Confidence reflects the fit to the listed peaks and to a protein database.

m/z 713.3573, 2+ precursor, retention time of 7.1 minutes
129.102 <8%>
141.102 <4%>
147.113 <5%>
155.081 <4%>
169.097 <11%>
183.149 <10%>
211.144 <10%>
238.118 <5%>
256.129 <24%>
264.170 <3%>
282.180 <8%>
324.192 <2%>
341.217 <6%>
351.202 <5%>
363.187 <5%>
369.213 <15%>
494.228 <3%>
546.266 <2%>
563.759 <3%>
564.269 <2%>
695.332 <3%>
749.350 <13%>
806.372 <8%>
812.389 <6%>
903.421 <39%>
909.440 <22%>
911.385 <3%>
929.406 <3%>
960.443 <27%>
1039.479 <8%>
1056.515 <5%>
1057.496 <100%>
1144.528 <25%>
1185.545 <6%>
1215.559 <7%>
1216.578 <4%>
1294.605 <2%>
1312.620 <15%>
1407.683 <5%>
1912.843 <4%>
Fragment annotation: 147.11 y(1), 363.19 y(3), 494.23 y(4), 749.35 y(7), 806.37 y(8), 903.42 y(9), 960.44 y(10), 1057.50 y(11), 1144.53 y(12), 1215.56 y(13), 1312.62 y(14), 211.14 b(2), 282.18 b(3), 369.21 b(4), 129.10 y(1)-H2O, 1039.48 y(11)-H2O, 563.76 y(12)-H2O 2+, 1294.61 y(14)-H2O, 264.17 b(3)-H2O, 351.20 b(4)-H2O, 183.15 a(2), 341.22 a(4), 141.10 internal PA-CO, 155.08 internal PG, 169.10 internal PA, 238.12 internal PAS-H2O, 256.13 internal PAS
Proposed sequence: LPASPGPGPGTMSEK - 99%
PTMs: none | Precursor mass error: +2.2 ppm | Bonds covered: 11 of 14 | Precursor neutral mass: 1424.700 Da | Residues the ladder does not order: P9-T11, S13-E14

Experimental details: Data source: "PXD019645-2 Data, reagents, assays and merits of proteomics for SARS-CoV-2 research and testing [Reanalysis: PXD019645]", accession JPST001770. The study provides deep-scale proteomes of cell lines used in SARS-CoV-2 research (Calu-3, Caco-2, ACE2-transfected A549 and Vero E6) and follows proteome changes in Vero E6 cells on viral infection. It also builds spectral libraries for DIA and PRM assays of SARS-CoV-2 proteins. The peptides result from digestion with trypsin. Tandem mass spectra were obtained on Orbitrap Fusion Lumos.